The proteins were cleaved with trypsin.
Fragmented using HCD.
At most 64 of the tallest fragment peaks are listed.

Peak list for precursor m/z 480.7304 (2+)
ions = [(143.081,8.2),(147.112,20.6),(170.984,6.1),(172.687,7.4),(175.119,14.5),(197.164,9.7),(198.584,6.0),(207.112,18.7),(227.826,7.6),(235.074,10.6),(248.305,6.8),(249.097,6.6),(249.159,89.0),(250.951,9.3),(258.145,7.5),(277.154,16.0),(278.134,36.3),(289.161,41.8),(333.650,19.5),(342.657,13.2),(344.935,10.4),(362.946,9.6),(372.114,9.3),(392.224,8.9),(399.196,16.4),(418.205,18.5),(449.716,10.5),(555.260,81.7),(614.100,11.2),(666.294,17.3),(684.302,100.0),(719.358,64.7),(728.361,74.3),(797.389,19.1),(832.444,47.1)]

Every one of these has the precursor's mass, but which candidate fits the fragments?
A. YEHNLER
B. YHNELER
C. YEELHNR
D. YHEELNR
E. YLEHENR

E, that is, YLEHENR.

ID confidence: 99%
Annotation:
y1: 175.119
a2: 249.159
b2: 277.154
y4²⁺: 278.134
y2: 289.161
y5-H2O²⁺: 333.650
y5²⁺: 342.657
y6²⁺: 399.196
y3: 418.205
y4: 555.260
y5-H2O: 666.294
y5: 684.302
y6: 797.389